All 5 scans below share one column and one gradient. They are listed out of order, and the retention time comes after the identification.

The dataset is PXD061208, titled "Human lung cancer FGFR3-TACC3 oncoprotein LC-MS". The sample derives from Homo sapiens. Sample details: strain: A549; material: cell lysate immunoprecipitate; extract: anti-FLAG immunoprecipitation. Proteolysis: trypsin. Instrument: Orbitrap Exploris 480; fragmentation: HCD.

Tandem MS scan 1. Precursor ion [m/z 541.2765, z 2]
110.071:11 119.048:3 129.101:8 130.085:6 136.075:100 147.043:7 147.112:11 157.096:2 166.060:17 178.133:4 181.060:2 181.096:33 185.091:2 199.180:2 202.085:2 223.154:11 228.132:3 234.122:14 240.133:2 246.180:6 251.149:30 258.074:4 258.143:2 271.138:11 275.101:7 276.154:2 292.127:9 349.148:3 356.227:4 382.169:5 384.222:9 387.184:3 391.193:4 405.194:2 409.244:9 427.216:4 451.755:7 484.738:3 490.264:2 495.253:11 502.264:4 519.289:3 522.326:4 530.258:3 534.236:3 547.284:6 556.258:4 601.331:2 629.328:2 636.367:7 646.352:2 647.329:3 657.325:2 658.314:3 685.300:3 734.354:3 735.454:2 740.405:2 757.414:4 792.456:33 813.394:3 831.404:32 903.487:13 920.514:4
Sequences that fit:
1. LHPSLEEEK (0.99)
Ions assigned:
147.112: y1
276.154: y2
405.194: y3
534.236: y4
647.329: y5
734.354: y6
831.404: y7
484.738: y8++
251.149: b2
129.101: y1-H2O
130.085: y1-NH3
258.143: y2-H2O
387.184: y3-H2O
813.394: y7-H2O
223.154: a2
427.216: internal-PSLE
556.258: internal-PSLEE
685.300: internal-PSLEEE
110.071: immonium H
RT (min): 33.8

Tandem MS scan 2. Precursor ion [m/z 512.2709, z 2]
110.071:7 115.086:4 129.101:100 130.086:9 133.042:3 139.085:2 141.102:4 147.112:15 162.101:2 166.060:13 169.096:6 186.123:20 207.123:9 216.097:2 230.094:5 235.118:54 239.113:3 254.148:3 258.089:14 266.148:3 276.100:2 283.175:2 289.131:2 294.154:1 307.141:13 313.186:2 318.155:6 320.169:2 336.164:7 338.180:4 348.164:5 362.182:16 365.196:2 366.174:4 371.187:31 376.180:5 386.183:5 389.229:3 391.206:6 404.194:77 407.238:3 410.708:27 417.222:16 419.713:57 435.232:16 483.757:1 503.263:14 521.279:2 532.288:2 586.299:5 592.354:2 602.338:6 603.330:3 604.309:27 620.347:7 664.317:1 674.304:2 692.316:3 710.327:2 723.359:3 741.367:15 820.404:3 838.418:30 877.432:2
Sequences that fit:
1. GKPHTVPC[+57.0215]K (0.99)
Ions assigned:
147.112: y1
307.141: y2
404.194: y3
503.263: y4
604.309: y5
741.367: y6
371.187: y6++
838.418: y7
419.713: y7++
483.757: y8++
186.123: b2
283.175: b3
521.279: b5
620.347: b6
877.432: b8
129.101: y1-H2O
130.086: y1-NH3
289.131: y2-H2O
386.183: y3-H2O
586.299: y5-H2O
723.359: y6-H2O
362.182: y6-H2O++
820.404: y7-H2O
410.708: y7-H2O++
169.096: b2-NH3
266.148: b3-NH3
602.338: b6-H2O
592.354: a6
207.123: internal-PH-CO
230.094: internal-PC[+57.0215]-CO
235.118: internal-PH
239.113: internal-HT
258.089: internal-PC[+57.0215]
318.155: internal-PHT-H2O
320.169: internal-HTV-H2O
336.164: internal-PHT
338.180: internal-HTV
435.232: internal-PHTV
532.288: internal-PHTVP
692.316: internal-PHTVPC[+57.0215]
110.071: immonium H
133.042: immonium C(cam)
RT (min): 13.9

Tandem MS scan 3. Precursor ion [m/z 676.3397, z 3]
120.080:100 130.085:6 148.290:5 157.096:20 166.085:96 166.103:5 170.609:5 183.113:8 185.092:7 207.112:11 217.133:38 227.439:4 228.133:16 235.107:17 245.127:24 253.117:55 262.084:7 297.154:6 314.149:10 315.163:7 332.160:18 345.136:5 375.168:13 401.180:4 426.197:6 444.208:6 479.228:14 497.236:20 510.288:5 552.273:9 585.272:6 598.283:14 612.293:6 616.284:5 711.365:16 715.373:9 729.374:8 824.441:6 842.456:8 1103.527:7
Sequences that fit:
1. VGASEATLLNM[+15.9949]LNISPFSF (0.99)
Ions assigned:
166.085: y1
253.117: y2
497.236: y4
157.096: b2
228.133: b3
315.163: b4
444.208: b5
616.284: b7
729.374: b8
842.456: b9
1103.527: b11
235.107: y2-H2O
479.228: y4-H2O
297.154: b4-H2O
426.197: b5-H2O
598.283: b7-H2O
711.365: b8-H2O
824.441: b9-H2O
185.092: internal-SP
217.133: internal-PF-CO
245.127: internal-PF
262.084: internal-NM[+15.9949]
314.149: internal-SPF-H2O
332.160: internal-SPF
345.136: internal-GASE
375.168: internal-LNM[+15.9949]
120.080: immonium F
RT (min): 57.0

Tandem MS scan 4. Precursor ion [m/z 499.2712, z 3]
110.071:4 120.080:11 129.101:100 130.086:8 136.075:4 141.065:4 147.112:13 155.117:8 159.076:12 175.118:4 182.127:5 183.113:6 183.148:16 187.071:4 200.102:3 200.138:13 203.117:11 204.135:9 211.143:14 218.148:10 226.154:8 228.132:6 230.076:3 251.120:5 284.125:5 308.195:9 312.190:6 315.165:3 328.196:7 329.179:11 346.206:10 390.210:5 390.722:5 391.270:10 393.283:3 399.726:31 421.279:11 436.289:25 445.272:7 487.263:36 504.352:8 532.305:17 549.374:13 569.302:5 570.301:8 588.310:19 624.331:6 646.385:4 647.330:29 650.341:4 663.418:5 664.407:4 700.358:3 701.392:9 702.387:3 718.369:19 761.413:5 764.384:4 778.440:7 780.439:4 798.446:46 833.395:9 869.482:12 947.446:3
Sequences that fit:
1. KPPLLNN[+0.9840]ADSVQAK (0.98)
Ions assigned:
147.112: y1
218.148: y2
346.206: y3
445.272: y4
532.305: y5
647.330: y6
718.369: y7
833.395: y8
226.154: b2
436.289: b4
549.374: b5
663.418: b6
778.440: b7
129.101: y1-H2O
130.086: y1-NH3
200.138: y2-H2O
328.196: y3-H2O
329.179: y3-NH3
315.165: y6-H2O++
700.358: y7-H2O
646.385: b6-NH3
761.413: b7-NH3
308.195: internal-PPL
421.279: internal-PPLL
624.331: internal-PLLNN[+0.9840]A
RT (min): 27.6

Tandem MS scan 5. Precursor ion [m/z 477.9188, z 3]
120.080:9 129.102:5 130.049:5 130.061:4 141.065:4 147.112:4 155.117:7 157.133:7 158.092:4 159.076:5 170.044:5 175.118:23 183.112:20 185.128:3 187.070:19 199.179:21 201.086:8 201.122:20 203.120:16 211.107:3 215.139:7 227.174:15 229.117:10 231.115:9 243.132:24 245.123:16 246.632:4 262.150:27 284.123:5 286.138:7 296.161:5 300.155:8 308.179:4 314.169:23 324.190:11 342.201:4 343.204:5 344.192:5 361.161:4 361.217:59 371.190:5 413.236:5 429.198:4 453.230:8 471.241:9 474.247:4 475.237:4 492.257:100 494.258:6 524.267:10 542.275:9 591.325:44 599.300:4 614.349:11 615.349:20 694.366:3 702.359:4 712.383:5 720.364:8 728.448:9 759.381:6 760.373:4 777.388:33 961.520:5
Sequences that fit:
1. EVLEALGEVMVSR (0.99)
Ions assigned:
175.118: y1
262.150: y2
361.217: y3
492.257: y4
246.632: y4++
591.325: y5
720.364: y6
777.388: y7
229.117: b2
342.201: b3
471.241: b4
542.275: b5
712.383: b7
158.092: y1-NH3
245.123: y2-NH3
343.204: y3-H2O
344.192: y3-NH3
474.247: y4-H2O
702.359: y6-H2O
759.381: y7-H2O
211.107: b2-H2O
324.190: b3-H2O
453.230: b4-H2O
524.267: b5-H2O
694.366: b7-H2O
201.122: a2
157.133: internal-AL-CO
159.076: internal-GE-CO
185.128: internal-AL
187.070: internal-GE
201.086: internal-EA
203.120: internal-VM-CO
215.139: internal-LE-CO
231.115: internal-VM
243.132: internal-LE
286.138: internal-GEV
296.161: internal-LEA-H2O
300.155: internal-LGE
314.169: internal-LEA
371.190: internal-EALG
413.236: internal-VLEA
RT (min): 49.1